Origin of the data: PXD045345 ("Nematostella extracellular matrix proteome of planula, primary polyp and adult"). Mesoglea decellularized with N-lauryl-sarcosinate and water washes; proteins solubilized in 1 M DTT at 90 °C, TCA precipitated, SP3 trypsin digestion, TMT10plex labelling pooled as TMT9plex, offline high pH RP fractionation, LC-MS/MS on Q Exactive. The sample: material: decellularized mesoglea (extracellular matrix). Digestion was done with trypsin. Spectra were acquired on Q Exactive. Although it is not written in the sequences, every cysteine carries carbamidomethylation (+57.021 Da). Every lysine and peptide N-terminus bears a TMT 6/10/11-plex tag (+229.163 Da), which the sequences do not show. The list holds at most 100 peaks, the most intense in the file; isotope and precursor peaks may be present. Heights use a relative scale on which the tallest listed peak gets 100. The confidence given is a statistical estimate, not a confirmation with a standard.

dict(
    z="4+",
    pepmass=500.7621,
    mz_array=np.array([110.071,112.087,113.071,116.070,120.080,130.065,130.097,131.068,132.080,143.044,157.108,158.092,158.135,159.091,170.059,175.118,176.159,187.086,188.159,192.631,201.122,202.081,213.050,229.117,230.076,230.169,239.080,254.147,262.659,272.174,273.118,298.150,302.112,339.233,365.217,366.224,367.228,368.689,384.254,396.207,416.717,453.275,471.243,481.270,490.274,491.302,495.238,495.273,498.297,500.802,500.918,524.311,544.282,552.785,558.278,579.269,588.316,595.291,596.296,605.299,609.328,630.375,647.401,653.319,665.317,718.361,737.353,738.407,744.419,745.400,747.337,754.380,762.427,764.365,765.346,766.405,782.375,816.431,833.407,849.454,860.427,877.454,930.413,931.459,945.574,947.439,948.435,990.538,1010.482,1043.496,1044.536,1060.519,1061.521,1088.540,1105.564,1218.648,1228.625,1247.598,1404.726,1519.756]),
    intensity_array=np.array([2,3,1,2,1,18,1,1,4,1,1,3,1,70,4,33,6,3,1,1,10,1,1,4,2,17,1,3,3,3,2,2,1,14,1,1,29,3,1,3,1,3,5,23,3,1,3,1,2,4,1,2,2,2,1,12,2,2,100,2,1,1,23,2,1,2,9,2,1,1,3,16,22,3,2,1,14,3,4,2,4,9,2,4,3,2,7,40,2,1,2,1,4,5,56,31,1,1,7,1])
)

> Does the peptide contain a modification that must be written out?
Nope.

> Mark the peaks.
596.296 = b3, 159.091 = imm(W), 1105.564 = y7, 990.538 = y6, 175.118 = y1, 1218.648 = y8, 367.228 = b1, 647.401 = y3, 481.270 = b2, 762.427 = y4, 230.169 = whole tag, 754.380 = a4, 782.375 = b4, 339.233 = a1, 579.269 = b3-NH3, 201.122 = internal ID-CO, 877.454 = y5, 1404.726 = y9, 1088.540 = y7-NH3, 229.117 = internal ID, 860.427 = y5-NH3, 112.087 = imm(R-NH3), 764.365 = b4-H2O, 453.275 = a2, 158.092 = y1-NH3, 588.316 = internal DDK, 110.071 = imm(H), 230.076 = internal ND, 765.346 = b4-NH3, 544.282 = y7-H2O++, 273.118 = y2-NH3, 1010.482 = b6, 302.112 = internal DW, 1519.756 = y10, 630.375 = y3-NH3, 745.400 = y4-NH3, 744.419 = y4-H2O, 157.108 = y1-H2O, 202.081 = internal ND-CO

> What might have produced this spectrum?
HNDWIDLDDKDR (99%)